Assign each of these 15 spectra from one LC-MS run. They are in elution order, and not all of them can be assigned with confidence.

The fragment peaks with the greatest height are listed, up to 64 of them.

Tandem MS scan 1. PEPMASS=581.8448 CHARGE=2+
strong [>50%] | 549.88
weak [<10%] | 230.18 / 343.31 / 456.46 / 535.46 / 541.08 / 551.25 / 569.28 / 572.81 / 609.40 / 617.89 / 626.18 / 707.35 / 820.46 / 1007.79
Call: [TMT6plex]-IILGGSM[Oxidation]AR
Conf.: 0.90
Elemental formula: C47[13C]4H92N13[15N]O14S; Protein's organism: Homo sapiens
Fragment ions: 343.31: b1 | 456.46: b2 | 569.28: b3 | 572.81: precursor-H2O^2 | 609.40: b4-NH3 | 820.46: y8

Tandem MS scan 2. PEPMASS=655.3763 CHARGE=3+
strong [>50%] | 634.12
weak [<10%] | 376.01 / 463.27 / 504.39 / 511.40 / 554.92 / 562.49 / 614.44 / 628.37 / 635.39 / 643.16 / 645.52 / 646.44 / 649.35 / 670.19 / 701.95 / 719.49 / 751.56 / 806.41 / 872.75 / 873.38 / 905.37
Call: [TMT6plex]-YK[TMT6plex]PSSSFM[Oxidation]VSK[TMT6plex]
Conf.: 0.90
Elemental formula: C81[13C]12H149N16[15N]3O24S; Protein's organism: Homo sapiens
Fragment ions: 463.27: y2 | 628.37: b7^2 | 649.35: precursor-H2O^3 | 701.95: b8^2 | 751.56: b9^2

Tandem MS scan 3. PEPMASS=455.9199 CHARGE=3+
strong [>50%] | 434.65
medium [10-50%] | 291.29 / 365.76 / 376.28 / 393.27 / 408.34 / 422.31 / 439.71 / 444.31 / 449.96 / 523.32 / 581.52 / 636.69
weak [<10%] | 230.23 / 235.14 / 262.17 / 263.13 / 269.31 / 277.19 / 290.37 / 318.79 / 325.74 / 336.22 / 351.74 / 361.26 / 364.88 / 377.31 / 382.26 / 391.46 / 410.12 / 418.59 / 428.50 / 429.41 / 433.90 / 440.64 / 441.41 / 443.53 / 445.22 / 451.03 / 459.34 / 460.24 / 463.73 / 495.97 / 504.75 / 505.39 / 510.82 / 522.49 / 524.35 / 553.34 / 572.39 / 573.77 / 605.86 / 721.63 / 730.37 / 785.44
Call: [TMT6plex]-TLHC[Methylthio]LM[Oxidation]K[TMT6plex]
Conf.: 0.99
Elemental formula: C53[13C]8H106N12[15N]2O14S3; Protein's organism: Homo sapiens
Fragment ions: 262.17: y2^2 | 291.29: b3^2 | 318.79: y3^2 | 365.76: b4^2 | 376.28: y1 | 377.31: y1 M+1 | 393.27: y4^2 | 422.31: b5^2 | 444.31: b2 | 445.22: b2 M+1 | 449.96: precursor-H2O^3 | 495.97: b6^2 | 523.32: y2 | 524.35: y2 M+1 | 553.34: a3 | 581.52: b3 | 730.37: b4 | 785.44: y4

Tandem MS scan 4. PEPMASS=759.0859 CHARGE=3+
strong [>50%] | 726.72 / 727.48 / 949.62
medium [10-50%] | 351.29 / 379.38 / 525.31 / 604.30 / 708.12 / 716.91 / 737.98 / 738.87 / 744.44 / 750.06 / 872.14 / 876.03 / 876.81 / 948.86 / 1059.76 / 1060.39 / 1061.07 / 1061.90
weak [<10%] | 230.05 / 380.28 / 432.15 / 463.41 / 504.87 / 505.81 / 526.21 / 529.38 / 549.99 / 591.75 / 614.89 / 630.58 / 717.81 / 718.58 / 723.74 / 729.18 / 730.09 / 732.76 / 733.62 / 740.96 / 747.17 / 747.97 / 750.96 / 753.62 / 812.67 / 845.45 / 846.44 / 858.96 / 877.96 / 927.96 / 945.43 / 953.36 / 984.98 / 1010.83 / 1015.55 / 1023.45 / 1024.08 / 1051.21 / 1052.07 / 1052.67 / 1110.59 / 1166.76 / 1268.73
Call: [TMT6plex]-C[Methylthio]PQLQYTGVQK[TMT6plex]PGPVR
Conf.: 0.90
Elemental formula: C95[13C]8H169N25[15N]2O26S2; Protein's organism: Homo sapiens
Fragment ions: 351.29: a1 | 379.38: b1 | 505.81: y7^2 | 525.31: y5 | 526.21: y5 M+1 | 604.30: b3 | 845.45: b5 | 876.03: b11^2 | 948.86: y15^2 | 1010.83: y7 | 1051.21: b15^2

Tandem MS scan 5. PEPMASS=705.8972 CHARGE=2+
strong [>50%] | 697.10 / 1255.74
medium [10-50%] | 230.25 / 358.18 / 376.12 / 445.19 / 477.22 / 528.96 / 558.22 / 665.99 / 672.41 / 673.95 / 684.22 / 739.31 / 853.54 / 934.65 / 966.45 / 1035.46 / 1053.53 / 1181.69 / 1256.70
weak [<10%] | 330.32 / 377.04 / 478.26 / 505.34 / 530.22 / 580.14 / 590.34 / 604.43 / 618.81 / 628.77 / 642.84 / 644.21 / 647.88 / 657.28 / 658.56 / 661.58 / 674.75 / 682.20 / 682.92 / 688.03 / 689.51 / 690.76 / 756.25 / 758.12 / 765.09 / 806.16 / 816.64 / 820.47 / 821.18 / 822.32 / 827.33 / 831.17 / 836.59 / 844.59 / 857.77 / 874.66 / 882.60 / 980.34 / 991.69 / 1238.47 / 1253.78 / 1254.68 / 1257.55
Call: [TMT6plex]-QSLNC[Methylthio]LTK[TMT6plex]
Conf.: 0.99
Elemental formula: C54[13C]8H109N13[15N]2O17S2; Protein's organism: Homo sapiens
Fragment ions: 330.32: a1 | 358.18: b1 | 376.12: y1 | 377.04: y1 M+1 | 445.19: b2 | 477.22: y2 | 478.26: y2 M+1 | 530.22: a3 | 558.22: b3 | 590.34: y3 | 672.41: b4 | 697.10: precursor-H2O^2 | 739.31: y4 | 821.18: b5 | 853.54: y5 | 966.45: y6 | 1035.46: b7 | 1053.53: y7

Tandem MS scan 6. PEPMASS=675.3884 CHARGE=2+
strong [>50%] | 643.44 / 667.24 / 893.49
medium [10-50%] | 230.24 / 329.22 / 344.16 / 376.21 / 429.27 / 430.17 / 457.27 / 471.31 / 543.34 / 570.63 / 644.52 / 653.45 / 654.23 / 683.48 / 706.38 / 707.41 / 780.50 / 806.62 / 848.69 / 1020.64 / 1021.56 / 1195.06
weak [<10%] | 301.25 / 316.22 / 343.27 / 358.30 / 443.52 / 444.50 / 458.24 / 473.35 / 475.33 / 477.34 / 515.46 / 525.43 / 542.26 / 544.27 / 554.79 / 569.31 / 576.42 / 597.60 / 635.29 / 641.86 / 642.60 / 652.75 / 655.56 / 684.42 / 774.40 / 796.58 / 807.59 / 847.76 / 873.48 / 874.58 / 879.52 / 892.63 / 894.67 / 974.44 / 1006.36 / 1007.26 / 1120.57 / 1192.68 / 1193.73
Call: [TMT6plex]-NIPC[Methylthio]AVTK[TMT6plex]
Conf.: 0.98
Elemental formula: C53[13C]8H106N12[15N]2O15S2; Protein's organism: Homo sapiens
Fragment ions: 316.22: a1 | 344.16: b1 | 358.30: y1-H2O | 376.21: y1 | 429.27: a2 | 457.27: b2 | 458.24: b2 M+1 | 477.34: y2 | 576.42: y3 | 667.24: precursor-NH3^2 | 774.40: b5 | 796.58: y5 | 873.48: b6 | 874.58: b6 M+1 | 893.49: y6 | 894.67: y6 M+1 | 974.44: b7

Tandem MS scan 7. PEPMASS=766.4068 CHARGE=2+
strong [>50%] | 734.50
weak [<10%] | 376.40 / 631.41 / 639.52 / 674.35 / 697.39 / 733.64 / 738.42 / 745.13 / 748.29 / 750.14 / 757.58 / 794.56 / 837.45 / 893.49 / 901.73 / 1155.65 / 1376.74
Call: [TMT6plex]-M[Oxidation]C[Methylthio]LVYPASK[TMT6plex]
Conf.: 0.90
Elemental formula: C62[13C]8H116N12[15N]2O17S3; Protein's organism: Homo sapiens
Fragment ions: 376.40: y1 | 631.41: y4 | 738.42: b4 | 794.56: y5 | 901.73: b5

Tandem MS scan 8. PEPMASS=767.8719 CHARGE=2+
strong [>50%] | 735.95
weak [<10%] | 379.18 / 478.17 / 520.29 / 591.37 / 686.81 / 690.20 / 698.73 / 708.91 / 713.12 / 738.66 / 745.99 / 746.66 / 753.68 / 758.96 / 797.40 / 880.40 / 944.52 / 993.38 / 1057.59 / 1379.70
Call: [TMT6plex]-C[Methylthio]VIM[Oxidation]C[Methylthio]QGSK[TMT6plex]
Conf.: 0.90
Elemental formula: C56[13C]8H113N13[15N]2O17S5; Protein's organism: Homo sapiens
Fragment ions: 591.37: b3 | 738.66: b4 | 758.96: precursor-H2O^2

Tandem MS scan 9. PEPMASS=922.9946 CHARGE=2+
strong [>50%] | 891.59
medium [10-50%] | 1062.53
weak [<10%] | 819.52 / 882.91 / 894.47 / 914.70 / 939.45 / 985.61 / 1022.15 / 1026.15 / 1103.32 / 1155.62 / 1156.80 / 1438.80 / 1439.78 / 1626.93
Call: [TMT6plex]-LM[Oxidation]SINYLGSVYPSR
Conf.: 0.60
Fragment ions: 1062.53: b7-H2O

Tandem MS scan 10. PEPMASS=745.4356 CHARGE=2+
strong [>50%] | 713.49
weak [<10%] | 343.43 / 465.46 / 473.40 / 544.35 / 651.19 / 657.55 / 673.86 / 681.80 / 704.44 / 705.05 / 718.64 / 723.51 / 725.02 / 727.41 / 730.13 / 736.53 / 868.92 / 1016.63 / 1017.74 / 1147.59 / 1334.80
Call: [TMT6plex]-LSNLPTLISM[Oxidation]R
Conf.: 0.90
Elemental formula: C62[13C]4H117N16[15N]O19S; Protein's organism: Homo sapiens
Fragment ions: nothing assigned

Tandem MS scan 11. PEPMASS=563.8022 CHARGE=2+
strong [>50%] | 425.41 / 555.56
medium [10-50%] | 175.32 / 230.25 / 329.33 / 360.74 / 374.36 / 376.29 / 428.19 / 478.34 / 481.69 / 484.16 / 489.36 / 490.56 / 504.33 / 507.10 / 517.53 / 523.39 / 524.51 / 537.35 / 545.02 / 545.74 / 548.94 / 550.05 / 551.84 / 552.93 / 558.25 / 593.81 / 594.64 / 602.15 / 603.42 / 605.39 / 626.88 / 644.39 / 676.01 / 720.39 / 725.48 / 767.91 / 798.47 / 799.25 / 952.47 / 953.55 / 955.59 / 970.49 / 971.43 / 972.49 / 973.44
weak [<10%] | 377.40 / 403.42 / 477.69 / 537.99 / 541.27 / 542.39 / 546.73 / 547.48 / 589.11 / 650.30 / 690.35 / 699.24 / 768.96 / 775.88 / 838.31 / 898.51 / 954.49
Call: [TMT6plex]-VVLC[Methylthio]FDR
Conf.: 0.90
Elemental formula: C47[13C]4H84N11[15N]O12S2; Protein's organism: Homo sapiens
Fragment ions: 175.32: y1 | 329.33: b1 | 428.19: b2 | 523.39: b3-H2O | 541.27: b3 | 690.35: b4 | 699.24: y5 | 798.47: y6 | 952.47: b6

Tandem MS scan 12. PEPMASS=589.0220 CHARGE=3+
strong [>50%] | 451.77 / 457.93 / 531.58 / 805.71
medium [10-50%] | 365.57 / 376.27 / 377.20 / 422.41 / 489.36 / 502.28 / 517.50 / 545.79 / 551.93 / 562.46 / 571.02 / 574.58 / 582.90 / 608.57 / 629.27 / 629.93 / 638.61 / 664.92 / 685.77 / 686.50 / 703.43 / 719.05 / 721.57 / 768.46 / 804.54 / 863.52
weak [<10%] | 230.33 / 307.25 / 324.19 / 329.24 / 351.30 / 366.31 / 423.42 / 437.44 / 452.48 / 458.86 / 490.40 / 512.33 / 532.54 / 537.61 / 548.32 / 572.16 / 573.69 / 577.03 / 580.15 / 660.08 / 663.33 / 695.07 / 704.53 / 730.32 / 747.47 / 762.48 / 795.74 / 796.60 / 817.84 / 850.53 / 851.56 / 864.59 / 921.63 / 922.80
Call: [TMT6plex]-VK[TMT6plex]TDTVLILC[Methylthio]R
Conf.: 0.99
Elemental formula: C72[13C]8H143N17[15N]2O20S2; Protein's organism: Homo sapiens
Fragment ions: 324.19: y2 | 329.24: b1 | 451.77: b4^2 | 502.28: b5^2 | 551.93: b6^2 | 608.57: b7^2 | 663.33: y5 | 664.92: b8^2 | 686.50: b2 | 719.05: y10^2 | 721.57: b9^2 | 762.48: y6 | 863.52: y7 | 864.59: y7 M+1

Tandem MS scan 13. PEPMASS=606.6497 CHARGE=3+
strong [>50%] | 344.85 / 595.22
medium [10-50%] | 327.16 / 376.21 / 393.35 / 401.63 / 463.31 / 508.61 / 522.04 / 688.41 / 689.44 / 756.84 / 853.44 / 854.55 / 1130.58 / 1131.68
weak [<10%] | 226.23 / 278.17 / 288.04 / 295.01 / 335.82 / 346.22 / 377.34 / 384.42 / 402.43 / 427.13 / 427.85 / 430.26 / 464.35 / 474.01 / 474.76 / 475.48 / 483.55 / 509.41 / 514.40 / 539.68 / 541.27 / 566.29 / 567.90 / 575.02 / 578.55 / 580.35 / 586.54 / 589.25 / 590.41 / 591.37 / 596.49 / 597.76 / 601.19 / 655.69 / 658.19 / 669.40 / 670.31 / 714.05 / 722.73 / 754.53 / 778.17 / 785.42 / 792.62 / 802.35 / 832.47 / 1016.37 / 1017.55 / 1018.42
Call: [TMT6plex]-LFC[Methylthio]DVYNPQSK[TMT6plex]
Conf.: 0.99
Elemental formula: C76[13C]8H130N16[15N]2O22S2; Protein's organism: Homo sapiens
Fragment ions: 344.85: y4^2 | 376.21: y1 | 377.34: y1 M+1 | 401.63: y5^2 | 463.31: y2 | 464.35: y2 M+1 | 508.61: b6^2 | 591.37: y3 | 688.41: y4 | 785.42: y5-NH3 | 853.44: b5 | 854.55: b5 M+1 | 1016.37: b6 | 1130.58: b7

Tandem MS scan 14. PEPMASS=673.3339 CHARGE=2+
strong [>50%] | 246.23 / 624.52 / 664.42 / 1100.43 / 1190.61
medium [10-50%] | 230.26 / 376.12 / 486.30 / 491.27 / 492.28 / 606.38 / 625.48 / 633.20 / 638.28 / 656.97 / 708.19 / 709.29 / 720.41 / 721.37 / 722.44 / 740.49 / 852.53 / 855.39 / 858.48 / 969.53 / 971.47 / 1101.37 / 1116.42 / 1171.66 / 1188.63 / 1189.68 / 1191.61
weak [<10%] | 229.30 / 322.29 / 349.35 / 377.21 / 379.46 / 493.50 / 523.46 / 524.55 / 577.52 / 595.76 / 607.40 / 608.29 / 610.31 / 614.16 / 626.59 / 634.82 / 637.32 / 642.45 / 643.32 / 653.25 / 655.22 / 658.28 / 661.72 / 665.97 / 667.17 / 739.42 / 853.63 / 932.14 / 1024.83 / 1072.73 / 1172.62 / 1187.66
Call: [TMT6plex]-FNFAC[Methylthio]LEAR
Conf.: 0.99
Elemental formula: C57[13C]4H93N14[15N]O15S2; Protein's organism: Homo sapiens
Fragment ions: 246.23: y2 | 349.35: a1 | 491.27: b2 | 610.31: a3 | 637.32: y5 | 638.28: b3 | 664.42: precursor-H2O^2 | 708.19: y6 | 709.29: b4 | 855.39: y7 | 858.48: b5 | 969.53: y8 | 971.47: b6 | 1100.43: b7 | 1101.37: b7 M+1 | 1171.66: b8 | 1172.62: b8 M+1

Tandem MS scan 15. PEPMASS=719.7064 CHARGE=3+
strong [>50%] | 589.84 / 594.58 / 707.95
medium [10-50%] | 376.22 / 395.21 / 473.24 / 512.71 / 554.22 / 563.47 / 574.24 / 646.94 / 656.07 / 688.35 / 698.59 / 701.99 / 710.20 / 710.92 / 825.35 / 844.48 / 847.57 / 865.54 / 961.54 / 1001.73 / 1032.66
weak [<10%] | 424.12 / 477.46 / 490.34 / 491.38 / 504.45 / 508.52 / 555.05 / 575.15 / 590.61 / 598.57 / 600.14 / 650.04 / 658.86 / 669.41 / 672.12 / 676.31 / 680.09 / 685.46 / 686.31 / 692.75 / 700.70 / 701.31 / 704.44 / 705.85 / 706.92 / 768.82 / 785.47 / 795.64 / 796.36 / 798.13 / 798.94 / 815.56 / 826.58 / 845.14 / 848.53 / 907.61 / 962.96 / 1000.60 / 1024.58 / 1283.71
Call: [TMT6plex]-VVFTC[Methylthio]QATANPEILGYR
Conf.: 0.99
Elemental formula: C93[13C]4H154N23[15N]O27S2; Protein's organism: Homo sapiens
Fragment ions: 395.21: y3 | 477.46: b6^2 | 490.34: y4-H2O | 563.47: b8^2 | 589.84: b9-H2O^2 | 646.94: b10-H2O^2 | 656.07: b10^2 | 676.31: b4 | 704.44: b11^2 | 768.82: b12^2 | 825.35: b5 or b13^2 | 847.57: y7 | 848.53: y7 M+1 | 865.54: y15^2 | 961.54: y8 | 1024.58: b7 | 1032.66: y9

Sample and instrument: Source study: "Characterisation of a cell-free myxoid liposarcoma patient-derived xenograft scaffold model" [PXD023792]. Sample: Homo sapiens. The sample: material: decellularised tumour scaffold; clinical group: myxoid liposarcoma. The protease here was trypsin. Spectra were acquired by CID fragmentation; the instrument was Orbitrap Fusion. Fragment masses are of low resolution, good to about 0.5 m/z.